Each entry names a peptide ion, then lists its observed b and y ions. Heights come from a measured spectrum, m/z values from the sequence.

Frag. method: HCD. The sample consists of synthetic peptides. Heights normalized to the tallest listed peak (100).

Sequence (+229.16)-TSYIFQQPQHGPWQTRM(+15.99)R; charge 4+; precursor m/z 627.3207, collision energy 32
	175.119|7% <y1>
	331.218|3% <b1>
	418.250|5% <b2>
	470.567|16% <y11 3+>
	513.253|2% <y12 3+>
	524.261|14% <y8 2+>
	555.939|2% <y13 3+>
	581.313|53% <b3>
	592.791|19% <y9 2+>
	604.962|4% <y14 3+>
	656.820|5% <y10 2+>
	694.397|88% <b4>
	705.346|100% <y11 2+>
	730.380|4% <b10 2+>
	769.376|14% <y12 2+>
	833.405|9% <y13 2+>
	841.466|28% <b5>
	906.939|6% <y14 2+>
	969.524|19% <b6>
	1097.583|7% <b7>

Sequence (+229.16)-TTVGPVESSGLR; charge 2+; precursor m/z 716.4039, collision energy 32
	175.119|38% <y1>
	288.203|2% <y2>
	331.218|39% <b1>
	345.224|5% <y3>
	432.266|50% <b2>
	519.289|52% <y5>
	531.334|50% <b3>
	588.355|45% <b4>
	685.408|14% <b5>
	747.400|3% <y7>
	784.477|33% <b6>
	844.452|33% <y8>
	901.474|100% <y9>
	913.519|46% <b7>
	1000.542|54% <y10>
	1087.583|12% <b9>
	1101.590|66% <y11>
	1144.605|29% <b10>
	1257.689|27% <b11>

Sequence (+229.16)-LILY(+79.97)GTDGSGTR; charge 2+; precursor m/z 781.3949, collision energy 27
	175.119|14% <y1>
	276.167|4% <y2>
	333.188|6% <y3>
	343.254|42% <b1>
	420.220|2% <y4>
	456.338|36% <b2>
	477.242|100% <y5>
	569.422|13% <b3>
	592.269|6% <y6>
	812.452|9% <b4>
	993.367|8% <y9>
	1085.548|60% <b7>
	1106.451|24% <y10>
	1219.535|26% <y11>
	1229.602|4% <b9>

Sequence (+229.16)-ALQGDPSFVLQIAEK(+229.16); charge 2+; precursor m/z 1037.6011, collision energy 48
	301.207|100% <b1>
	376.276|28% <y1>
	414.291|46% <b2>
	505.318|11% <y2>
	542.350|24% <b3>
	576.355|13% <y3>
	599.371|11% <b4>
	689.440|6% <y4>
	714.398|67% <b5>
	817.498|2% <y5>
	898.483|9% <b7>
	930.582|2% <y6>
	1045.552|5% <b8>
	1144.620|2% <b9>
	1257.704|1% <b10>

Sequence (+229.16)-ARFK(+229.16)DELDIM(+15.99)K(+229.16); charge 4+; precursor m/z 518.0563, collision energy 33
	359.559|63% <b5 3+>
	376.276|16% <y1>
	402.573|16% <b6 3+>
	478.610|100% <b8 3+>
	516.305|11% <b9 3+>
	523.311|11% <y2>
	636.395|11% <y3>
	717.411|11% <b8 2+>

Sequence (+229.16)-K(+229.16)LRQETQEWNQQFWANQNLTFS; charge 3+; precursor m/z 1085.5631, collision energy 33
	253.118|10% <y2>
	354.166|3% <y3>
	492.840|2% <b4 2+>
	557.361|5% <b5 2+>
	587.428|5% <b1>
	607.885|4% <b6 2+>
	671.914|11% <b7 2+>
	736.435|37% <b8 2+>
	829.475|21% <b9 2+>
	886.496|44% <b10 2+>
	950.526|49% <b11 2+>
	1014.555|100% <b12 2+>
	1088.089|80% <b13 2+>
	1181.129|39% <b14 2+>
	1216.647|34% <b15 2+>
	1273.669|26% <b16 2+>
	1337.698|11% <b17 2+>
	1394.720|12% <b18 2+>

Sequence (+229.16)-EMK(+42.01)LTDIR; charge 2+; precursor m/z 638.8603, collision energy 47
	175.119|59% <y1>
	288.203|100% <y2>
	359.213|28% <b1>
	403.230|1% <y3>
	490.253|14% <b2>
	660.359|18% <b3>
	773.443|3% <b4>
	874.491|1% <b5>
	918.508|2% <y7>
	989.518|2% <b6>

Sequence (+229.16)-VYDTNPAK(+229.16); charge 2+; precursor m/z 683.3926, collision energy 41
	329.239|52% <b1>
	376.276|48% <y1>
	447.313|9% <y2>
	492.302|15% <b2>
	544.366|100% <y3>
	607.329|86% <b3>
	658.409|22% <y4>
	708.377|27% <b4>
	759.456|34% <y5>
	822.419|63% <b5>
	874.483|18% <y6>
	919.472|8% <b6>
	990.509|11% <b7>
	1037.547|31% <y7>

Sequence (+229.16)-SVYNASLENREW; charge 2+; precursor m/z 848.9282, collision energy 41
	205.097|8% <y1>
	317.202|100% <b1>
	416.271|66% <b2>
	490.241|9% <y3>
	579.334|50% <b3>
	604.284|50% <y4>
	693.377|77% <b4>
	733.326|7% <y5>
	764.414|48% <b5>
	846.410|7% <y6>
	851.446|55% <b6>
	933.442|13% <y7>
	964.530|14% <b7>
	1004.480|11% <y8>
	1093.573|12% <b8>
	1207.616|12% <b9>
	1281.586|20% <y10>
	1380.654|9% <y11>

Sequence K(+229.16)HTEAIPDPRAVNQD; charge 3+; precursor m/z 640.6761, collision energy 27
	248.166|8% <b2 2+>
	298.690|11% <b3 2+>
	363.211|22% <b4 2+>
	398.729|100% <b5 2+>
	455.271|69% <b6 2+>
	495.324|11% <b2>
	506.246|17% <y9 2+>
	561.311|19% <b8 2+>
	799.406|69% <y7>
	829.962|3% <b13 2+>
	909.536|8% <b6>
	1011.485|42% <y9>
	1195.607|3% <y11>

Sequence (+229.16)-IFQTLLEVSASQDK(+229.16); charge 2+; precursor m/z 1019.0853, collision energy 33
	343.254|58% <b1>
	376.276|100% <y1>
	490.323|36% <b2>
	491.303|18% <y2>
	618.381|40% <b3>
	619.361|14% <y3>
	706.393|23% <y4>
	719.429|40% <b4>
	777.430|24% <y5>
	832.513|46% <b5>
	864.462|49% <y6>
	945.597|41% <b6>
	963.531|49% <y7>
	1074.640|48% <b7>
	1092.573|37% <y8>
	1173.708|23% <b8>
	1205.657|30% <y9>
	1260.740|14% <b9>
	1318.742|17% <y10>
	1331.777|6% <b10>
	1418.809|5% <b11>
	1419.789|18% <y11>
	1546.868|2% <b12>
	1547.848|10% <y12>
	1661.895|10% <b13>
	1694.916|12% <y13>

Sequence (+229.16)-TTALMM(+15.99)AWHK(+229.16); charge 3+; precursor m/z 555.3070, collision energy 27
	257.171|58% <y2 2+>
	331.218|2% <b1>
	350.211|28% <y3 2+>
	376.276|64% <y1>
	385.729|14% <y4 2+>
	459.247|10% <y5 2+>
	503.303|8% <b3>
	513.335|100% <y2>
	524.767|5% <y6 2+>
	616.387|26% <b4>
	644.823|13% <b9 2+>
	667.352|2% <y9 2+>
	699.414|19% <y3>
	747.427|25% <b5>
	770.451|10% <y4>
	894.463|10% <b6>
	965.500|24% <b7>
	1151.579|7% <b8>

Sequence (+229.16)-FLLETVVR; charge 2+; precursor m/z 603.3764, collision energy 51
	175.119|98% <y1>
	274.187|13% <y2>
	373.256|8% <y3>
	377.239|96% <b1>
	474.303|28% <y4>
	490.323|100% <b2>
	603.407|57% <b3>
	716.430|9% <y6>
	732.449|57% <b4>
	829.514|5% <y7>
	833.497|8% <b5>

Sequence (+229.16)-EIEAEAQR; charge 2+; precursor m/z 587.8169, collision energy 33
	175.119|91% <y1>
	303.178|5% <y2>
	359.213|50% <b1>
	374.215|85% <y3>
	472.297|25% <b2>
	503.257|4% <y4>
	574.294|49% <y5>
	601.339|61% <b3>
	672.377|35% <b4>
	703.337|21% <y6>
	801.419|100% <b5>
	816.421|40% <y7>
	872.456|40% <b6>
	1000.515|25% <b7>